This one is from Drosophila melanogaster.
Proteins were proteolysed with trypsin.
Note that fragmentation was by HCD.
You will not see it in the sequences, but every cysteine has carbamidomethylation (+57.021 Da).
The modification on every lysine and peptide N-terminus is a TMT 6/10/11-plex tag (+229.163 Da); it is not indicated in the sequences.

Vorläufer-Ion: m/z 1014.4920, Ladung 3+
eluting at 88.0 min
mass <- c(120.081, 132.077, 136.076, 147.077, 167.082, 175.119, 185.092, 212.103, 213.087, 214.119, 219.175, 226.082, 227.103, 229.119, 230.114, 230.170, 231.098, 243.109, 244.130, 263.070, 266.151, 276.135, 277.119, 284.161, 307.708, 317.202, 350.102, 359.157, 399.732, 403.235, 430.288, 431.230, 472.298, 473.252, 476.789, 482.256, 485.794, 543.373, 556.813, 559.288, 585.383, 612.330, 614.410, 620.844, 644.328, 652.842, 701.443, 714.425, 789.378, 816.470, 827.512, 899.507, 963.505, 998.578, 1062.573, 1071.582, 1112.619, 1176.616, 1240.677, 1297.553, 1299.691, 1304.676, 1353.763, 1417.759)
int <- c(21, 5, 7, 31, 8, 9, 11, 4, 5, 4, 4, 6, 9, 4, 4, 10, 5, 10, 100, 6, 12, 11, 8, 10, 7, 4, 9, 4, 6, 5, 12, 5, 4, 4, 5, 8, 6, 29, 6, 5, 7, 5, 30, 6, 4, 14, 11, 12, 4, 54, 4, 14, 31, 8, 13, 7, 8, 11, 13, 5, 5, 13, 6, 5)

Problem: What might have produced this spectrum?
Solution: SLLASDM(ox)VNQIPSVFQTEFENSDPQ
How sure: confident

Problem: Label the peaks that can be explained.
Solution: immonium F = 120.08; y1 = 147.08; internal PS-H2O = 167.08; internal PS = 185.09; internal QT-H2O = 212.10; internal DP = 213.09; internal VN = 214.12; y2-NH3 = 227.10; internal QT = 230.11; tag ion = 230.17; internal TE = 231.10; internal NQ = 243.11; y2 = 244.13; internal DM(ox) = 263.07; internal PSV-H2O = 266.15; internal FQ = 276.14; internal EF = 277.12; internal PSV = 284.16; b1 = 317.20; internal SDM(ox) = 350.10; y3 = 359.16; b2 = 430.29; internal PSVF = 431.23; b3 = 543.37; internal PSVFQ = 559.29; b4 = 614.41; b5 = 701.44; b6 = 816.47; b7-CH4SO = 899.51; b7 = 963.51; b8-CH4SO = 998.58; b8 = 1062.57; b9-CH4SO = 1112.62; b9 = 1176.62; b10-CH4SO = 1240.68; b10 = 1304.68; b11-CH4SO = 1353.76; b11 = 1417.76

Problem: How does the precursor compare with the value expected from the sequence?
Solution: Taking 1014.4919 as the calculated m/z, the error equals +0.1 ppm.

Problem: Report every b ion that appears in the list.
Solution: b1, b2, b3, b4, b5, b6, b7, b8, b9, b10 and b11.